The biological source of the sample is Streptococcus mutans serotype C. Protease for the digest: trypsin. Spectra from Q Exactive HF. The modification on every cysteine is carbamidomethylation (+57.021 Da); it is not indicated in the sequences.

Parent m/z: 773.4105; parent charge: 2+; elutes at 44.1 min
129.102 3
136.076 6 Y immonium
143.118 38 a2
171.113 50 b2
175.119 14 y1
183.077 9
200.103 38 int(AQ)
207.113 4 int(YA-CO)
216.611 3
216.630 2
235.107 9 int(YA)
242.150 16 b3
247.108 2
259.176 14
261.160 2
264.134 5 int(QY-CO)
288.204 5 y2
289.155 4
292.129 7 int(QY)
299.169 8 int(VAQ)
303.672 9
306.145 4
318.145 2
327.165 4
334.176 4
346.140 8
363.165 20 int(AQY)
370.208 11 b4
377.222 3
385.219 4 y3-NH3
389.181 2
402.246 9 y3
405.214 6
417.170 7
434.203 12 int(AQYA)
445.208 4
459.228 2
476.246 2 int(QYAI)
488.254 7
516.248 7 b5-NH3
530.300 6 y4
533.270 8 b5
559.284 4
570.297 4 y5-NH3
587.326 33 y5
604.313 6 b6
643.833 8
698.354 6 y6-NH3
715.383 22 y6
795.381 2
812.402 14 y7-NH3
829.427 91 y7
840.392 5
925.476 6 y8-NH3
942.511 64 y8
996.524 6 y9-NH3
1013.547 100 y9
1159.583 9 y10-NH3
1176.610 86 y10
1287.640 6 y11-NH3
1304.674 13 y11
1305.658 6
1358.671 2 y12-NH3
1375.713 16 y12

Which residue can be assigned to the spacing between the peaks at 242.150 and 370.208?
A residue mass of 128.059, that of glutamine (Q), matches the observed gap of 128.058.

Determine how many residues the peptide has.
The peptide has 14 residues.

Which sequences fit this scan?
AVAQYAINQGQNLR [secure]

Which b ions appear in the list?
b2, b3, b4, b5 and b6.

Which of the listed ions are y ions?
y1, y2, y3, y4, y5, y6, y7, y8, y9, y10, y11 and y12.

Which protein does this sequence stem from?
ABC transporter substrate-binding protein/permease (IGS65_004085, A0AAX1K5A2), residues 184 to 197.